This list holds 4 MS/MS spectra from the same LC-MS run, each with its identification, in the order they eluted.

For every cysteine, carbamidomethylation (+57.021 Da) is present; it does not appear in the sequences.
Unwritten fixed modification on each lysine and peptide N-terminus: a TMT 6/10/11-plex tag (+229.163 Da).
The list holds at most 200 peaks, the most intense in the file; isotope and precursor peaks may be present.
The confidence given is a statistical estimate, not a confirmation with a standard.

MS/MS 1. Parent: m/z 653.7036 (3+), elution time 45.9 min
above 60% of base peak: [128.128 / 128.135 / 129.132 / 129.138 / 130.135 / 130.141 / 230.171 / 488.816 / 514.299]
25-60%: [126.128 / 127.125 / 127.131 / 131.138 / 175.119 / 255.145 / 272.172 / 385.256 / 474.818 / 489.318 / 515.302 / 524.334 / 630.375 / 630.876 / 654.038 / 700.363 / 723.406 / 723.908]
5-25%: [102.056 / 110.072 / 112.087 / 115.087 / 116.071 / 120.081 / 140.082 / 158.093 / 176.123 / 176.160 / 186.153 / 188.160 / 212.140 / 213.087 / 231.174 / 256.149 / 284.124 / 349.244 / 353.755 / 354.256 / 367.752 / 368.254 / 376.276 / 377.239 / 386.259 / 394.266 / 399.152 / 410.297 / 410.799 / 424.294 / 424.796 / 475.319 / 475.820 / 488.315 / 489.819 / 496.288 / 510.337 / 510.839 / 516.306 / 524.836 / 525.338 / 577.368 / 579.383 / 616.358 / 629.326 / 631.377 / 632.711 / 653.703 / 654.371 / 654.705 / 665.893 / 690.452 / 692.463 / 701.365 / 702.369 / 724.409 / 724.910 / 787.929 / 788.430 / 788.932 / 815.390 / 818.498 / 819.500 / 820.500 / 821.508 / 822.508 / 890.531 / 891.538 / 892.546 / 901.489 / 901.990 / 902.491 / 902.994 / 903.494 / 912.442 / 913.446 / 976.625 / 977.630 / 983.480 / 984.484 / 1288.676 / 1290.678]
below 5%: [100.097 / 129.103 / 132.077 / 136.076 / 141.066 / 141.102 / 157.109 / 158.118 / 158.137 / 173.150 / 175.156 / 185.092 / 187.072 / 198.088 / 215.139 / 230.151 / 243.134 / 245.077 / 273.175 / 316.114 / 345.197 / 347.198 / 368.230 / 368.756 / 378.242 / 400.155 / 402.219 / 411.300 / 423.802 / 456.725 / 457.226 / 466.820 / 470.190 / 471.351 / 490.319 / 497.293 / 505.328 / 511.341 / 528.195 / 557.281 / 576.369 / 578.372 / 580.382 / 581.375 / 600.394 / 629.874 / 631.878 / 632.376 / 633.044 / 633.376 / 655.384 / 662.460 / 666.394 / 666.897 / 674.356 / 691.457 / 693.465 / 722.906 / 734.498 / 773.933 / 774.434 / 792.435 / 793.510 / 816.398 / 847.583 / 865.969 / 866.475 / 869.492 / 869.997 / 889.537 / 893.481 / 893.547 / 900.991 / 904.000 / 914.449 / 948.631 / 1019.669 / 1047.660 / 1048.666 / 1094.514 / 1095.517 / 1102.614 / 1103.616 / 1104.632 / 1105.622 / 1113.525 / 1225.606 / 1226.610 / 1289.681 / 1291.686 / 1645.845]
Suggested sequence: FKLEAPDADELPR
Certainty: very high
Peak identities:
immonium E: 102.056
immonium R-NH3: 112.087
immonium F: 120.081
tag reporter: 126.128
tag reporter: 127.125
tag reporter: 127.131
tag reporter: 128.128
tag reporter: 128.135
tag reporter: 129.132
tag reporter: 129.138
tag reporter: 130.135
tag reporter: 130.141
tag reporter: 131.138
y1-H2O: 157.109
y1-NH3: 158.093
y1: 175.119
y1 13C: 176.123
int(PD-CO): 185.092
int(DA): 187.072
int(PD): 213.087
int(LE-CO): 215.139
whole tag: 230.171
whole tag 13C: 231.174
int(LE): 243.134
int(DE): 245.077
y2-NH3: 255.145
y2-NH3 13C: 256.149
y2: 272.172
y2 13C: 273.175
int(APD): 284.124
int(ADE): 316.114
a1: 349.244
b2²⁺: 367.752
y3-NH3: 368.230
b2²⁺ 13C: 368.254
b2²⁺ 13C2: 368.756
b1: 377.239
b1 13C: 378.242
y3: 385.256
y3 13C: 386.259
int(PDAD): 399.152
int(PDAD) 13C: 400.155
b3²⁺: 424.294
b3²⁺ 13C: 424.796
y8²⁺: 456.725
y8²⁺ 13C: 457.226
int(KL): 471.351
b4²⁺: 488.816
b4²⁺ 13C: 489.318
b4²⁺ 13C2: 489.819
b4²⁺ 13C3: 490.319
y4-H2O: 496.288
y4-H2O 13C: 497.293
y4: 514.299
y4 13C: 515.302
y4 13C2: 516.306
b5²⁺: 524.334
b5²⁺ 13C: 524.836
b5²⁺ 13C2: 525.338
int(PDADE): 528.195
int(KLE): 600.394
y5: 629.326
b7²⁺: 630.375
b7²⁺ 13C: 630.876
b7²⁺ 13C2: 631.377
b7²⁺ 13C3: 631.878
p³⁺: 653.703
p³⁺ 13C: 654.038
p³⁺ 13C2: 654.371
p³⁺ 13C3: 654.705
b8²⁺: 665.893
b8²⁺ 13C: 666.394
b8²⁺ 13C2: 666.897
y6: 700.363
y6 13C: 701.365
y6 13C2: 702.369
b9²⁺: 723.406
b9²⁺ 13C: 723.908
b9²⁺ 13C2: 724.409
b9²⁺ 13C3: 724.910
b2: 734.498
b10²⁺: 787.929
b10²⁺ 13C: 788.430
b10²⁺ 13C2: 788.932
y7: 815.390
y7 13C: 816.398
b3: 847.583
y8: 912.442
y8 13C: 913.446
y8 13C2: 914.449
a4: 948.631
b4: 976.625
b4 13C: 977.630
y9: 983.480
y9 13C: 984.484
a5: 1019.669
b5: 1047.660
b5 13C: 1048.666
y10-H2O: 1094.514
y10-H2O 13C: 1095.517
y11: 1225.606
y11 13C: 1226.610

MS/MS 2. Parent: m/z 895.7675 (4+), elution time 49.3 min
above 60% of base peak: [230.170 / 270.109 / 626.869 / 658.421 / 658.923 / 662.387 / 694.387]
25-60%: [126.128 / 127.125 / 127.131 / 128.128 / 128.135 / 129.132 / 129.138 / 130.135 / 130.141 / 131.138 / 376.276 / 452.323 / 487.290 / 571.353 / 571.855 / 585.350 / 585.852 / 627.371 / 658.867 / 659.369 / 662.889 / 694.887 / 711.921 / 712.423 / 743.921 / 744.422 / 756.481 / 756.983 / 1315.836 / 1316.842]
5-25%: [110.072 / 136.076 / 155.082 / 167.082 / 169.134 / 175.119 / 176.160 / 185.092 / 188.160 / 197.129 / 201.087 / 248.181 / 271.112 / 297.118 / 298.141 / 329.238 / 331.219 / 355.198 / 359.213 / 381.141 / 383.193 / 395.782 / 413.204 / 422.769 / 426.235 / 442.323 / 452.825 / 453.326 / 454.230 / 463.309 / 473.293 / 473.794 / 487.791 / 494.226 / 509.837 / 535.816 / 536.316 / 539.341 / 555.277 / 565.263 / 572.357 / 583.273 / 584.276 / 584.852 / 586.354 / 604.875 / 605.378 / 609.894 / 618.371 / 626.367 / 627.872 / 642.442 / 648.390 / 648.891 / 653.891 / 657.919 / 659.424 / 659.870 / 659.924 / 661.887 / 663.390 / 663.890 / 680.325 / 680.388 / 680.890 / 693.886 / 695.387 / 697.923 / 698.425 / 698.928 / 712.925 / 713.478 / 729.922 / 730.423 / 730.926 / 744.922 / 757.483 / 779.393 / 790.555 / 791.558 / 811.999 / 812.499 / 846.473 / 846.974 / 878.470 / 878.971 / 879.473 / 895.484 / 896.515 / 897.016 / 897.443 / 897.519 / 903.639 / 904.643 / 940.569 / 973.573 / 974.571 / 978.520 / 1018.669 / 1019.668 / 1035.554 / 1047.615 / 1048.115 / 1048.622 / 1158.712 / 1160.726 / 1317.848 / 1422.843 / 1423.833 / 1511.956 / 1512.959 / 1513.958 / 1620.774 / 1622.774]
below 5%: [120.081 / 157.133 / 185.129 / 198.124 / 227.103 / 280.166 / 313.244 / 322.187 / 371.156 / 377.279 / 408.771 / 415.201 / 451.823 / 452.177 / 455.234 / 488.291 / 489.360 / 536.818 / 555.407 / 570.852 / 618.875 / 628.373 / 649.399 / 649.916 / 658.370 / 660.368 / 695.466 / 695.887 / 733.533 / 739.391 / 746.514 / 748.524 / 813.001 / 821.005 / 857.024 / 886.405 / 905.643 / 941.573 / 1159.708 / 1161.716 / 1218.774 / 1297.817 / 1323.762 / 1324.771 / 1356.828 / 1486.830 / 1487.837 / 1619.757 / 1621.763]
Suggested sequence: EQKEPVM(ox)AVPGDLAEPVPSLDLGKK
Certainty: very high
Peak identities:
tag reporter: 126.128
tag reporter: 127.125
tag reporter: 127.131
tag reporter: 128.128
tag reporter: 128.135
tag reporter: 129.132
tag reporter: 129.138
tag reporter: 130.135
tag reporter: 130.141
tag reporter: 131.138
int(PG): 155.082
int(LA-CO): 157.133
int(PS-H2O): 167.082
int(PV-CO): 169.134
int(PS): 185.092
int(LA): 185.129
int(PV): 197.129
int(AE): 201.087
int(EP): 227.103
whole tag: 230.170
int(PGD): 270.109
int(PGD) 13C: 271.112
int(AEP): 298.141
a1: 331.219
b1: 359.213
y1: 376.276
y1 13C: 377.279
int(PGDL): 383.193
y3²⁺: 395.782
int(PSLD): 413.204
int(PVM(ox)A): 415.201
b3²⁺: 422.769
y4²⁺: 452.323
y4²⁺ 13C: 452.825
y4²⁺ 13C2: 453.326
int(PGDLA): 454.230
int(PGDLA) 13C: 455.234
b4²⁺: 487.290
b4²⁺ 13C: 487.791
b4²⁺ 13C2: 488.291
y5²⁺: 509.837
b5²⁺: 535.816
b5²⁺ 13C: 536.316
b5²⁺ 13C2: 536.818
y12³⁺: 571.353
int(PGDLAE): 583.273
int(PGDLAE) 13C: 584.276
b6²⁺: 585.350
b6²⁺ 13C: 585.852
b6²⁺ 13C2: 586.354
y7²⁺: 609.894
y8²⁺: 658.421
b7²⁺: 658.867
y8²⁺ 13C: 658.923
b7²⁺ 13C: 659.369
y8²⁺ 13C2: 659.424
b7²⁺ 13C2: 659.870
y8²⁺ 13C3: 659.924
b7²⁺ 13C3: 660.368
b8²⁺: 694.387
b8²⁺ 13C: 694.887
b8²⁺ 13C2: 695.387
b8²⁺ 13C3: 695.887
int(QKEP): 712.423
y2: 733.533
b9²⁺: 743.921
b9²⁺ 13C: 744.422
b9²⁺ 13C2: 744.922
y10²⁺: 756.481
y10²⁺ 13C: 756.983
y10²⁺ 13C2: 757.483
y3: 790.555
y3 13C: 791.558
y11-H2O²⁺: 811.999
y11-H2O²⁺ 13C: 812.499
y11-H2O²⁺ 13C2: 813.001
y11²⁺: 821.005
b12²⁺: 878.470
b12²⁺ 13C: 878.971
b12²⁺ 13C2: 879.473
y4: 903.639
y4 13C: 904.643
y4 13C2: 905.643
b4: 973.573
b4 13C: 974.571
y5: 1018.669
y5 13C: 1019.668
y16²⁺: 1047.615
y16²⁺ 13C: 1048.115
y16²⁺ 13C2: 1048.622
y7: 1218.774
y8-H2O: 1297.817
y8: 1315.836
y8 13C: 1316.842
y8 13C2: 1317.848
b8-CH4SO: 1323.762
b8-CH4SO 13C: 1324.771
b9-CH4SO: 1422.843
b9: 1486.830
b9 13C: 1487.837
y10: 1511.956
y10 13C: 1512.959
y10 13C2: 1513.958

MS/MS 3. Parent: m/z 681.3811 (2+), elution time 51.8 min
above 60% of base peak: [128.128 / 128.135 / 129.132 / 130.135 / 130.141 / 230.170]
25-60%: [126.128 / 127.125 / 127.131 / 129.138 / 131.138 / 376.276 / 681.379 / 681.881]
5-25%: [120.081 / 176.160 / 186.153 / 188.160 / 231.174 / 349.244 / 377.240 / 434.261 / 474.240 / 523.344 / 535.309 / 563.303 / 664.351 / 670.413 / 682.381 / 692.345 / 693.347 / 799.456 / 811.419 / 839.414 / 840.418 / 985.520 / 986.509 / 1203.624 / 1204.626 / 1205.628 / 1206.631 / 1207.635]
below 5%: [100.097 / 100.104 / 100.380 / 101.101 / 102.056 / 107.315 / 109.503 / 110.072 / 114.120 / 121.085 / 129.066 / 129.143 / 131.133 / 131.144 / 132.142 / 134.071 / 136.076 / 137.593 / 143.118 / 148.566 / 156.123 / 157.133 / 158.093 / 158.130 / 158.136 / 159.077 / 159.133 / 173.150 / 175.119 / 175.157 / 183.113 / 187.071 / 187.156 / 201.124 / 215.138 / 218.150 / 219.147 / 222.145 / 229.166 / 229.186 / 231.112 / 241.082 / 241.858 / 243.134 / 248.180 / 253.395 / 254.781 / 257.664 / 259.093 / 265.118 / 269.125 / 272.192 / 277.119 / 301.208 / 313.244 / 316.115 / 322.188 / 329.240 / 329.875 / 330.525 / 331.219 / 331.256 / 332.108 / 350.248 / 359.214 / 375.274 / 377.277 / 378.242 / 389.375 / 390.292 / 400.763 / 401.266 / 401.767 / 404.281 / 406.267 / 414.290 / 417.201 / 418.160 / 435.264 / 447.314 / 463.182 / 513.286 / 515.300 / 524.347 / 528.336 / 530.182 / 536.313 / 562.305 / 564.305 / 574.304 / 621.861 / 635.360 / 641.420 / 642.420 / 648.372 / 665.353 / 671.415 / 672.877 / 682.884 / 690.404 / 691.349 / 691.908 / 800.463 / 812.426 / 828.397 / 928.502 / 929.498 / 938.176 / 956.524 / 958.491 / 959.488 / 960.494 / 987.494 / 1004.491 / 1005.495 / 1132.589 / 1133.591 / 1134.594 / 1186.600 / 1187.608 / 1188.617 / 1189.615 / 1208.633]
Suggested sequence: FGEEFFK
Certainty: very high
Peak identities:
immonium E: 102.056
immonium F: 120.081
immonium F 13C: 121.085
tag reporter: 126.128
tag reporter: 127.125
tag reporter: 127.131
tag reporter: 128.128
tag reporter: 128.135
tag reporter: 129.132
tag reporter: 129.138
tag reporter: 129.143
tag reporter: 130.135
tag reporter: 130.141
tag reporter: 131.133
tag reporter: 131.138
tag reporter: 131.144
tag reporter 13C: 132.142
whole tag: 230.170
whole tag 13C: 231.174
int(GEE): 316.115
a1: 349.244
a1 13C: 350.248
y1: 376.276
b1: 377.240
y1 13C: 377.277
b1 13C: 378.242
a2: 406.267
b2: 434.261
b2 13C: 435.264
int(GEEF): 463.182
y2: 523.344
y2 13C: 524.347
a3: 535.309
a3 13C: 536.313
b3: 563.303
b3 13C: 564.305
a4: 664.351
a4 13C: 665.353
y3: 670.413
y3 13C: 671.415
p²⁺: 681.379
p²⁺ 13C: 681.881
p²⁺ 13C2: 682.381
p²⁺ 13C3: 682.884
b4: 692.345
b4 13C: 693.347
y4: 799.456
y4 13C: 800.463
a5: 811.419
a5 13C: 812.426
b5: 839.414
b5 13C: 840.418
y5: 928.502
y5 13C: 929.498
y6: 985.520

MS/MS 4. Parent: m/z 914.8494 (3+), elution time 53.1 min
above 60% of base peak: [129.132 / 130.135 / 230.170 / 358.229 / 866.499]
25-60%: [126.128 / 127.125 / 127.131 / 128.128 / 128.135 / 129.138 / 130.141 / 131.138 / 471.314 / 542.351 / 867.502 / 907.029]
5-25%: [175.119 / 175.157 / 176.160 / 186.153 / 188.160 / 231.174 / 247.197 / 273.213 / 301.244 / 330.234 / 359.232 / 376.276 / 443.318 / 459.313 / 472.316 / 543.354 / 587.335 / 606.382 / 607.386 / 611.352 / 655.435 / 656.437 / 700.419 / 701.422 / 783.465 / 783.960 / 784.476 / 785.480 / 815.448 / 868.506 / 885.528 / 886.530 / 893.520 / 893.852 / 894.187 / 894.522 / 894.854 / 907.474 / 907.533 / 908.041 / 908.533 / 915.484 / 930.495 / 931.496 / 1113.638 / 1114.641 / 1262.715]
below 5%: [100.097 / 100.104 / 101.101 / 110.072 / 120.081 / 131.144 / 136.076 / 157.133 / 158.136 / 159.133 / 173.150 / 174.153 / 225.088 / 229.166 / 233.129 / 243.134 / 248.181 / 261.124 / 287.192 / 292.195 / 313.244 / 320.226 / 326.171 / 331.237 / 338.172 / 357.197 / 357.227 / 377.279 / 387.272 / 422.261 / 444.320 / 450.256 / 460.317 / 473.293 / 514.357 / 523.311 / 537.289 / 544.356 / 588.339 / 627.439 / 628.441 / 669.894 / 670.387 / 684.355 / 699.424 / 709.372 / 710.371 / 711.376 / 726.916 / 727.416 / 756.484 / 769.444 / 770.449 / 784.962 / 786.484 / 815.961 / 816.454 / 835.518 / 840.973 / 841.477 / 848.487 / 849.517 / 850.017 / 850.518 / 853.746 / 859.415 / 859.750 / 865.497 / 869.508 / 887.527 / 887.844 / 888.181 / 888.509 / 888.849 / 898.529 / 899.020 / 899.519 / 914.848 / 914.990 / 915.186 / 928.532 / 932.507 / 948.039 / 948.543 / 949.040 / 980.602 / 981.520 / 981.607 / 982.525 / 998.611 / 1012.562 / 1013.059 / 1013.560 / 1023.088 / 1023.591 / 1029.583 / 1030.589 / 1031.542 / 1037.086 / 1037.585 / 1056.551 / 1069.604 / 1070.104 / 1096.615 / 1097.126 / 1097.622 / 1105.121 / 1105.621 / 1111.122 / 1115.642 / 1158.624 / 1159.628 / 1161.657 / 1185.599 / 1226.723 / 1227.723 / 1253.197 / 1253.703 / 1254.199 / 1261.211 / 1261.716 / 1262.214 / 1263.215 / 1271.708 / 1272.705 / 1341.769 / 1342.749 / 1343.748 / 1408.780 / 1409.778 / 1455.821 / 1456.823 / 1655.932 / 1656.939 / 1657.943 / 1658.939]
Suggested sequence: QLALETIDINKDPYFM(ox)K
Certainty: very high
Peak identities:
immonium F: 120.081
tag reporter: 126.128
tag reporter: 127.125
tag reporter: 127.131
tag reporter: 128.128
tag reporter: 128.135
tag reporter: 129.132
tag reporter: 129.138
tag reporter: 130.135
tag reporter: 130.141
tag reporter: 131.138
tag reporter: 131.144
immonium Y: 136.076
whole tag: 230.170
whole tag 13C: 231.174
int(PY-CO): 233.129
int(LE): 243.134
int(PY): 261.124
a1: 330.234
a1 13C: 331.237
b1: 358.229
b1 13C: 359.232
y1: 376.276
y1 13C: 377.279
a2: 443.318
a2 13C: 444.320
y2-CH4SO: 459.313
y2-CH4SO 13C: 460.317
b2: 471.314
b2 13C: 472.316
int(KD): 473.293
a3: 514.357
y2: 523.311
b3: 542.351
b3 13C: 543.354
b3 13C2: 544.356
int(NKD): 587.335
int(NKD) 13C: 588.339
y3-CH4SO: 606.382
y3-CH4SO 13C: 607.386
a4: 627.439
a4 13C: 628.441
b4: 655.435
b4 13C: 656.437
y3: 670.387
int(DINK): 700.419
int(DINK) 13C: 701.422
a5: 756.484
y4-CH4SO: 769.444
y4-CH4SO 13C: 770.449
b5: 784.476
b5 13C: 785.480
b5 13C2: 786.484
b11²⁺: 849.517
b11²⁺ 13C: 850.017
b11²⁺ 13C2: 850.518
y5-CH4SO: 866.499
y5-CH4SO 13C: 867.502
y5-CH4SO 13C2: 868.506
y5-CH4SO 13C3: 869.508
b6: 885.528
b6 13C: 886.530
b6 13C2: 887.527
p-CH4SO³⁺: 893.520
p-CH4SO³⁺ 13C: 893.852
p-CH4SO³⁺ 13C2: 894.187
p-CH4SO³⁺ 13C3: 894.522
b12²⁺: 907.029
b12²⁺ 13C: 907.533
b12²⁺ 13C2: 908.041
p³⁺: 914.848
p³⁺ 13C: 915.186
y5: 930.495
y5 13C: 931.496
y5 13C2: 932.507
b7-H2O: 980.602
y6-CH4SO: 981.520
b7-H2O 13C: 981.607
y6-CH4SO 13C: 982.525
b7: 998.611
b14²⁺: 1037.086
b14²⁺ 13C: 1037.585
b8-NH3: 1096.615
b8-NH3 13C: 1097.622
b8: 1113.638
b8 13C: 1114.641
b8 13C2: 1115.642
b9: 1226.723
b9 13C: 1227.723

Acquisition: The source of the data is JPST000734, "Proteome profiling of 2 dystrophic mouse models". Species sampled: Mus musculus. Recorded for this sample: strain: C57BL/6 background; material: tibialis anterior muscle; health: mixed: healthy and Duchenne muscular dystrophy models; time: 16 weeks of age; multiplexed genotypes: wild type, mdx, mdx52 (3 mice each); fraction: IEF fraction 52. Proteins were proteolysed with trypsin. MS instrument: Q Exactive | fragmentation: HCD.